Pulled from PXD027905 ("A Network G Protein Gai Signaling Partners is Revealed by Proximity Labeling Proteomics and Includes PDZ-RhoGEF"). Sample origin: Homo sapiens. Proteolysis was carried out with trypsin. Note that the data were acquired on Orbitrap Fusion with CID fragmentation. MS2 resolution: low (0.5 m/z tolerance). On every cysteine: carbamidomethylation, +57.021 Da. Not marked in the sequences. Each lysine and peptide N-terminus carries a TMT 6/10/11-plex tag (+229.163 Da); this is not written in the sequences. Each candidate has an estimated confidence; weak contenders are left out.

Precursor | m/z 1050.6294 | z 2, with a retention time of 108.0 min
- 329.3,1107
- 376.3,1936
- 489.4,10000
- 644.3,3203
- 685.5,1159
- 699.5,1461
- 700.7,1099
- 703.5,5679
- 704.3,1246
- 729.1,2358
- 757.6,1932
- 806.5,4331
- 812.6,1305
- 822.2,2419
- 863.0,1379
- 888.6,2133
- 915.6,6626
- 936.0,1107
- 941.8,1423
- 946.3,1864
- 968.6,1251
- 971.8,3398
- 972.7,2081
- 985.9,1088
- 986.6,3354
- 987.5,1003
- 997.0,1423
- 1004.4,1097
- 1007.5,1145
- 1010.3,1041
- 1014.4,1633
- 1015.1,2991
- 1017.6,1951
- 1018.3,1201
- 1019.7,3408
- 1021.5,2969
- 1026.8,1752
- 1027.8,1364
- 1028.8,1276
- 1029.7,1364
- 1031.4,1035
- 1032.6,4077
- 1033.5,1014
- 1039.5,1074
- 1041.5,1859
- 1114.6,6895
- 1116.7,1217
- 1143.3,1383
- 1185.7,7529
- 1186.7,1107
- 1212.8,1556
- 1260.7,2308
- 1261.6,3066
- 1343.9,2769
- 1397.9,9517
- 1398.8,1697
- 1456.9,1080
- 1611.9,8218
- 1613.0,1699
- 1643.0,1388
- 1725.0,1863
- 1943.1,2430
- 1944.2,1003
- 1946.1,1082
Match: VEGEIKAPDVDIK 0.99
Mods: only the fixed ones
Mass error: -0.2 ppm
Matched intensity: 61%
Backbone bonds with an ion: 9 of 12
Precursor neutral mass: 2099.244 Da
Order taken from the database: G3-E4, P8-D9, V10-D11
Peaks accounted for:
- 329.3,1107 "b1"
- 376.3,1936 "y1"
- 489.4,10000 "y2"
- 644.3,3203 "b4"
- 685.5,1159 "y4-18"
- 699.5,1461 "b9^2+"
- 700.7,1099 "n/a"
- 703.5,5679 "y4"
- 704.3,1246 "y4 isotope"
- 729.1,2358 "y9^2+"
- 757.6,1932 "b5"
- 806.5,4331 "b11^2+"
- 812.6,1305 "n/a"
- 822.2,2419 "y11^2+"
- 863.0,1379 "b12^2+"
- 888.6,2133 "n/a"
- 915.6,6626 "y6"
- 936.0,1107 "n/a"
- 941.8,1423 "n/a"
- 946.3,1864 "n/a"
- 968.6,1251 "y7-18"
- 971.8,3398 "n/a"
- 972.7,2081 "n/a"
- 985.9,1088 "n/a"
- 986.6,3354 "y7"
- 987.5,1003 "y7 isotope"
- 997.0,1423 "n/a"
- 1004.4,1097 "n/a"
- 1007.5,1145 "n/a"
- 1010.3,1041 "n/a"
- 1014.4,1633 "n/a"
- 1015.1,2991 "n/a"
- 1017.6,1951 "n/a"
- 1018.3,1201 "n/a"
- 1019.7,3408 "n/a"
- 1021.5,2969 "n/a"
- 1026.8,1752 "n/a"
- 1027.8,1364 "n/a"
- 1028.8,1276 "n/a"
- 1029.7,1364 "n/a"
- 1031.4,1035 "n/a"
- 1032.6,4077 "n/a"
- 1033.5,1014 "n/a"
- 1039.5,1074 "n/a"
- 1041.5,1859 "parent-18^2+"
- 1114.6,6895 "b6"
- 1116.7,1217 "n/a"
- 1143.3,1383 "n/a"
- 1185.7,7529 "b7"
- 1186.7,1107 "b7 isotope"
- 1212.8,1556 "n/a"
- 1260.7,2308 "n/a"
- 1261.6,3066 "n/a"
- 1343.9,2769 "y8"
- 1397.9,9517 "b9"
- 1398.8,1697 "b9 isotope"
- 1456.9,1080 "y9"
- 1611.9,8218 "b11"
- 1613.0,1699 "b11 isotope"
- 1643.0,1388 "y11"
- 1725.0,1863 "b12"
- 1943.1,2430 "n/a"
- 1944.2,1003 "n/a"
- 1946.1,1082 "n/a"